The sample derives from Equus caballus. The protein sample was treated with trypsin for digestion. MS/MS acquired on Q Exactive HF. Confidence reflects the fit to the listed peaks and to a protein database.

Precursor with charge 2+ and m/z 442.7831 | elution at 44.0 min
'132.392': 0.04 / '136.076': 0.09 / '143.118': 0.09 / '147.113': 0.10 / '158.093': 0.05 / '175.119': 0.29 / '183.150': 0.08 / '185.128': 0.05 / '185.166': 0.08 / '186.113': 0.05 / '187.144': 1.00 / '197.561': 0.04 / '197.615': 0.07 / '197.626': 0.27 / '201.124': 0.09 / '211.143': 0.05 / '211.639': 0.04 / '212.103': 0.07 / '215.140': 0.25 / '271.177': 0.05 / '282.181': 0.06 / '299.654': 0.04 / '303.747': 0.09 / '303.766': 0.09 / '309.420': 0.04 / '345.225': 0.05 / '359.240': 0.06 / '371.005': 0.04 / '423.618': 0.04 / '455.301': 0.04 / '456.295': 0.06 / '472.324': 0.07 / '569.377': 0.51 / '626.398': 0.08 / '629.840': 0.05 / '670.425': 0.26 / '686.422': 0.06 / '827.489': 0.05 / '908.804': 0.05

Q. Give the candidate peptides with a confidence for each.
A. TLTPLALR (0.99)

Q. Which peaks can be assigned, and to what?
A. 158.093: y1-NH3 | 175.119: y1 | 183.150: internal-PL-CO | 185.128: internal-LA | 187.144: a2 | 211.143: internal-PL | 215.140: b2 | 271.177: y2-NH3 | 282.181: internal-PLA | 359.240: y3 | 455.301: y4-NH3 | 472.324: y4 | 569.377: y5 | 670.425: y6

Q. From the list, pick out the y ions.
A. y1, y3, y4, y5 and y6.

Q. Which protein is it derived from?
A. Ankyrin-1 (ANK1, A0A3Q2H0W2), residues 1419 to 1426.